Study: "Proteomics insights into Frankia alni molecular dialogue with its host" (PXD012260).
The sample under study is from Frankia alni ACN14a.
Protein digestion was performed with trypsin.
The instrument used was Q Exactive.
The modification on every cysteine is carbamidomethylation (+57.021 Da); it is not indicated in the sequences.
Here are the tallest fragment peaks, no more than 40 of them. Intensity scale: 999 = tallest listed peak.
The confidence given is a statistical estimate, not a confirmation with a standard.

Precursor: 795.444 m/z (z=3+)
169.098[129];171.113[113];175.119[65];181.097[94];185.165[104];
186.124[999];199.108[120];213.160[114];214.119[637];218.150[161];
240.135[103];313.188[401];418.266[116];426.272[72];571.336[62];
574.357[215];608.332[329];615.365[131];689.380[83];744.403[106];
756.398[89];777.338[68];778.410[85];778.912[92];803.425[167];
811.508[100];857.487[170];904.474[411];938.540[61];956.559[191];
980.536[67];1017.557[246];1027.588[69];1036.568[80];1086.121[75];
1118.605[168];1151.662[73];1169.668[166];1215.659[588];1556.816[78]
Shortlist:
1. NVVLEKKW(+15.99)GVPTITNDGVSIAK [70%]
Measured neutral mass: 2383.310 Da
Peak identities:
a2+	186.124
b2+	214.119
y12+	1215.659
y9+	904.474
b3+	313.188
y12++	608.332
y10+	1017.557
y6+	574.357
y11+	1118.605
y8+	803.425
b10+	1169.668
y2+	218.150
internal PT	199.108
y4+	418.266
internal VL	213.160
internal PT-CO	171.113
internal VL-CO	185.165
b7+	811.508
internal PT-H2O	181.097
y15-H2O++ M+1	778.912
y15-H2O++	778.410
y7+	689.380
y19++	1036.568
b10-H2O+	1151.662
b4+	426.272